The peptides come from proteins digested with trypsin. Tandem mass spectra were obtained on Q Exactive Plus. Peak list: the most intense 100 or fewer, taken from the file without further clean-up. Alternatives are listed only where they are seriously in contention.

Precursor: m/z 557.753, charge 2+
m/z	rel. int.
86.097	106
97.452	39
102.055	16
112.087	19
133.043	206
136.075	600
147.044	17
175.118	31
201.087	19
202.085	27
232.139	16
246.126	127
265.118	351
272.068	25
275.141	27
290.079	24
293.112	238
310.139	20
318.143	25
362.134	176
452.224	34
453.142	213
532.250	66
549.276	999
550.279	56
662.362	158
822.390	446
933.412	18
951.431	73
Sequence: YEC[Carbamidomethyl]LPGYGR [99%]
Theoretical neutral mass: 1113.4913 Da
Annotation: 86.097 -> imm L/I, 102.055 -> imm E, 112.087 -> imm R-NH3, 133.043 -> imm C(cam), 136.075 -> imm Y, 175.118 -> y1, 232.139 -> y2, 265.118 -> a2, 272.068 -> EC[Carbamidomethyl]-H2O internal, 275.141 -> y5^2+, 290.079 -> EC[Carbamidomethyl] internal, 293.112 -> b2, 318.143 -> PGY internal, 452.224 -> y4, 453.142 -> b3, 532.250 -> y5-NH3, 549.276 -> y5, 550.279 -> y5 iso1, 662.362 -> y6, 822.390 -> y7, 951.431 -> y8